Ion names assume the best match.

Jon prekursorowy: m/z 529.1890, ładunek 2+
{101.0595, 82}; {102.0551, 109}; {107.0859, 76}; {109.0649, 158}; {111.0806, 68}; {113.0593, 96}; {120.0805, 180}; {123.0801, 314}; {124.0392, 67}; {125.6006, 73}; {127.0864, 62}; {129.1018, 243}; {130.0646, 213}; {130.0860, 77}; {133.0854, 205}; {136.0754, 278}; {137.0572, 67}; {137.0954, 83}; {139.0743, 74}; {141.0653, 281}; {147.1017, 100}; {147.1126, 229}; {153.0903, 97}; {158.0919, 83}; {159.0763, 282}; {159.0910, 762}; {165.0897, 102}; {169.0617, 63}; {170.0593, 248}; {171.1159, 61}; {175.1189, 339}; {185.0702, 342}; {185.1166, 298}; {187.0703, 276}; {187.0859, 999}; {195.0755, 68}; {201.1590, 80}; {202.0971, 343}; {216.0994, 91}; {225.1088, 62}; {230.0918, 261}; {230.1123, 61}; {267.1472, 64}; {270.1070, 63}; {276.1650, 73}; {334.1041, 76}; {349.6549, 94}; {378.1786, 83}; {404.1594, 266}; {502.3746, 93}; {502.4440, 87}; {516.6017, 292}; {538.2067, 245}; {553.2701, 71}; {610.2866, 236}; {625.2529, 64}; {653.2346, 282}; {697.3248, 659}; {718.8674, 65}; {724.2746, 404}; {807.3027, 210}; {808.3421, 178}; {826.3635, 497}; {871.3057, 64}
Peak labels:
y(6) 724.2746
y(5) 653.2346
a(2) 159.0763
b(2) 187.0703
y(4) 538.2067
y(1)-18 129.1018
y(1) 147.1126
y(7)-64 807.3027
imm. E 102.0551
y(3) 378.1786
y(1)-17 130.0860
b(3) 334.1041
y(7) 871.3057
b(3)-64 270.1070
b(2)-18 169.0617
Likeliest peptide: GEM(ox)ADC(cam)C(cam)AK
Probability: 99%
Calculated mass: 1056.3675 Da; Cleavages seen: 6 of 8; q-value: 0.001; Species: Homo sapiens; Measured neutral mass: 1056.363 Da; Cleavage: one end was not made by the enzyme; Residues whose order the peaks leave open: G1-E2, C7-A8

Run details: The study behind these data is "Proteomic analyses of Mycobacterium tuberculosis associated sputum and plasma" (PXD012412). The study covers Mycobacterium tuberculosis and Homo sapiens. Recorded for this sample: extract: FASP tryptic digest. Cleaved with trypsin. Measured on Q Exactive (HCD).